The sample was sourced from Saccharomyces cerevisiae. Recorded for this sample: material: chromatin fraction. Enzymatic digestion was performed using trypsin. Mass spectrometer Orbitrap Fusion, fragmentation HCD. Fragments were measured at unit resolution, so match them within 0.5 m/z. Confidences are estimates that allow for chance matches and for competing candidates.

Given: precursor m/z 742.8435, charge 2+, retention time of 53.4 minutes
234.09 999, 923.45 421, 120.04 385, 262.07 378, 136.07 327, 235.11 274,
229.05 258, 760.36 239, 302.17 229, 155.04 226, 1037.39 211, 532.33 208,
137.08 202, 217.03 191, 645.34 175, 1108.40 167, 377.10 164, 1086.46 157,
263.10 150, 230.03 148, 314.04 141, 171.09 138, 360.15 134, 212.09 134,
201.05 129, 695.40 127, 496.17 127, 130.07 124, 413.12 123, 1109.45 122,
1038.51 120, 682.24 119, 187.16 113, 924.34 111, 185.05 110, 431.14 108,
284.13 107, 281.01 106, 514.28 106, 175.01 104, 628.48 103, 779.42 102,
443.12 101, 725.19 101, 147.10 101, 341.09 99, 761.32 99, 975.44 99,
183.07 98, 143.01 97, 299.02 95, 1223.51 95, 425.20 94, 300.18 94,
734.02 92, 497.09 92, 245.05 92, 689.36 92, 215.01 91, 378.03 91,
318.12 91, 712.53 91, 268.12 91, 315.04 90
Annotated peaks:
120.04 immonium F
136.07 immonium Y
155.04 y1
234.09 a2
245.05 b2-NH3
262.07 b2
284.13 y2-H2O
302.17 y2
360.15 b3-NH3
377.10 b3
431.14 b4-NH3 or y3
514.28 y4-H2O
532.33 y4
645.34 y5
725.19 b6
734.02 prec-H2O 2+
760.36 y6
761.32 y6 isotope
923.45 y7
924.34 y7 isotope
1037.39 y8 or b9-NH3
1108.40 y9
1109.45 y9 isotope
1223.51 y10
Peptide call: NFDANYDLTEFK[+8.0142] - 0.99
Modified residues: a heavy SILAC label on K12; Intensity explained: 52%; Cleavages seen: 8 of 11; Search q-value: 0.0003; From protein: Transcription elongation factor SPT6 (SPT6, P23615); Residues: 360-371; Organism: Saccharomyces cerevisiae; Order not shown by the fragments: N1-F2, A4-N5, T9-E10